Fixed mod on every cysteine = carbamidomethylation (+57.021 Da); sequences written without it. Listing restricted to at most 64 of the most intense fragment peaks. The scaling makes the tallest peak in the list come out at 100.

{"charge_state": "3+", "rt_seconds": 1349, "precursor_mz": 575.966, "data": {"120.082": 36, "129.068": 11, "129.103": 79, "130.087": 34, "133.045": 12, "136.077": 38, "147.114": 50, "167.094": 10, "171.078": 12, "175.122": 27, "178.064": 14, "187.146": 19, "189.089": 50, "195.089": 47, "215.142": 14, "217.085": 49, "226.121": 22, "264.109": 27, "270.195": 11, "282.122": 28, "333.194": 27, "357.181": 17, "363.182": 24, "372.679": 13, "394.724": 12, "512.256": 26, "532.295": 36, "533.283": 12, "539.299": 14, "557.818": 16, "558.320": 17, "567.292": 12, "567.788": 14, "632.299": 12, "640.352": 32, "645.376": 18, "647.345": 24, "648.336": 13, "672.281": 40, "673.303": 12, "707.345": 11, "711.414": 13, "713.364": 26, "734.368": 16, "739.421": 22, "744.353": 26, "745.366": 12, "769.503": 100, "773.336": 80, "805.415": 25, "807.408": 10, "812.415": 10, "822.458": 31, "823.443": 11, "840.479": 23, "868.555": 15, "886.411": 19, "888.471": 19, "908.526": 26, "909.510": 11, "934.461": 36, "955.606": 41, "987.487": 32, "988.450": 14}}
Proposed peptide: LRPGDTVTITCSSYR, probability 99%
Theoretical neutral mass: 1724.8516 Da
From protein: CD276 antigen (CD276, Q5ZPR3)
Position in protein: 373-387
Termini: one end was not made by the enzyme
Stretches of unproven order: L1-R2, P3-D5, S12-Y14
Assignments:
175.12 → y1
512.26 → y4
672.28 → y5
773.34 → y6
886.41 → y7
987.49 → y8
270.20 → b2
539.30 → b5
640.35 → b6
739.42 → b7
840.48 → b8
822.46 → b8-H2O
823.44 → b8-NH3
133.05 → imm C(cam)
136.08 → imm Y

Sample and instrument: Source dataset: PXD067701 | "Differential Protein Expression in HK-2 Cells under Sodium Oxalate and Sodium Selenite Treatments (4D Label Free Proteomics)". Derived from Homo sapiens. Digestion: trypsin. MS/MS on Q Exactive, fragmentation by HCD.